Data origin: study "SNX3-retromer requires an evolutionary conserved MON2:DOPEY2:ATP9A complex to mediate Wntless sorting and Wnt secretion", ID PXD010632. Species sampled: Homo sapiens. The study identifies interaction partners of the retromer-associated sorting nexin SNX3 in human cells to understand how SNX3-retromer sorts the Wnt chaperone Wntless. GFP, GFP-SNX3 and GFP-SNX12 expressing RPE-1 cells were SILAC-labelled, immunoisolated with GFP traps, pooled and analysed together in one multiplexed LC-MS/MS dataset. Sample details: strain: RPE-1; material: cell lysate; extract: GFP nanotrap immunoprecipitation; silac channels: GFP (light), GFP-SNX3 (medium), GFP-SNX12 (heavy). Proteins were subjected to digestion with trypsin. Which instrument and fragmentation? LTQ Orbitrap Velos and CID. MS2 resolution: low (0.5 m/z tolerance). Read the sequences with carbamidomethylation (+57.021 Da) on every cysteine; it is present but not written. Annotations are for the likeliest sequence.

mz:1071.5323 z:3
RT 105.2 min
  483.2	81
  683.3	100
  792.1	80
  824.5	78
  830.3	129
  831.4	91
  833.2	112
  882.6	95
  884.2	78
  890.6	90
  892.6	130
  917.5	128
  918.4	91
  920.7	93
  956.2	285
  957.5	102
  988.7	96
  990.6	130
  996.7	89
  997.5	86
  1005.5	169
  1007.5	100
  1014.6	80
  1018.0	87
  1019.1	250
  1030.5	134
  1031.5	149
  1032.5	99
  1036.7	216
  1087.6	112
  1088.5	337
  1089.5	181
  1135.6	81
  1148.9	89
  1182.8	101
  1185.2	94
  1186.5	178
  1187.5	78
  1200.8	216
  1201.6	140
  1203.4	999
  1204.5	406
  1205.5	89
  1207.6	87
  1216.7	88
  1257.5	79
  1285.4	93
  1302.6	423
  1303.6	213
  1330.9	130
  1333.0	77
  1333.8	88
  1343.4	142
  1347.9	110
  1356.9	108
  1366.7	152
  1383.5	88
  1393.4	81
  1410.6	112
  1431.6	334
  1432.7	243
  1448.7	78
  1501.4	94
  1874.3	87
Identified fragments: 483.2 y5 | 683.3 y7 or b7 | 830.3 y8 | 917.5 y9 | 918.4 y9+i | 956.2 b18(2+) | 990.6 b10 | 996.7 b19-H2O(2+) | 1005.5 b19(2+) | 1031.5 y10 | 1032.5 y10+i | 1087.6 b11 | 1088.5 y11 | 1089.5 y11+i | 1148.9 b22(2+) | 1186.5 y12-NH3 | 1187.5 y12-NH3+i | 1200.8 b12 | 1201.6 b12+i | 1203.4 y12 | 1204.5 y12+i | 1302.6 y13 | 1303.6 y13+i | 1333.8 y26-H2O(2+) | 1347.9 b13 | 1393.4 y27(2+) | 1431.6 y14 | 1432.7 y14+i
Sequence: LVSQTGPVHAPIFTM(ox)SVEVDGNSFEASGPSK(+8)
Estimated probability: 99%
Modifications: oxidation on M15 and a heavy SILAC label on K31 | Chemical formula: C134[13C]6H218N34[15N]2O48S | Calculated mass: 3211.5587 Da | Explained intensity: 60% | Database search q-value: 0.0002 | Protein's organism: Homo sapiens